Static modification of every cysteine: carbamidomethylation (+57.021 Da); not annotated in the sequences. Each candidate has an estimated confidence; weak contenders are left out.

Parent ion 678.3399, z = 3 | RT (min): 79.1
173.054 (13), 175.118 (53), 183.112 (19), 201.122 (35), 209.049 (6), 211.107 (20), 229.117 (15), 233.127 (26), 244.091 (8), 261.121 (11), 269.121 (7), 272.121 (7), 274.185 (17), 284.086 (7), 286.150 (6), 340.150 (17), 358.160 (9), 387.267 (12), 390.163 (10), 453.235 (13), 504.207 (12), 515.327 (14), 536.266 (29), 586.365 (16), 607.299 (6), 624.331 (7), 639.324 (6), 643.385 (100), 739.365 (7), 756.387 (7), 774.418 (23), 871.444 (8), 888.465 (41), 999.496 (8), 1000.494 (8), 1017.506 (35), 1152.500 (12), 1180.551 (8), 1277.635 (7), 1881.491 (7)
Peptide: EVELK[+43.0058]NPYENMGAQLVR
P(correct): 0.70
Measured neutral mass: 2031.998 Da
Annotated peaks: y1 = 175.118, y2 = 274.185, y3 = 387.267, y4 = 515.327, y5 = 586.365, y6 = 643.385, y7 = 774.418, y8 = 888.465, y9 = 1017.506, y11 = 1277.635, y11++ = 639.324, b2 = 229.117, b3 = 358.160, b6 = 756.387, y8-NH3 = 871.444, y9-H2O = 999.496, y9-NH3 = 1000.494, b2-H2O = 211.107, b3-H2O = 340.150, b4-H2O = 453.235, b5-H2O = 624.331, b6-NH3 = 739.365, a2 = 201.122, internal-PY-CO = 233.127, internal-EN = 244.091, internal-PY = 261.121, internal-K[+43.0058]N = 286.150, internal-PYE = 390.163, internal-NPYE = 504.207

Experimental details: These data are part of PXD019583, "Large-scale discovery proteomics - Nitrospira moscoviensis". Source species: Nitrospira moscoviensis. Sample details: run type: fraction series; strain: M-1; genome: NZ_CP011801.1; material: cells; medium: NOB mineral salts medium with nitrite; setting: membrane bioreactor, steady state; extract: soluble protein fraction, high pH reversed-phase fractionated; fraction: high pH fraction 4. For digestion, trypsin was used. Mass spectrometer: Q Exactive.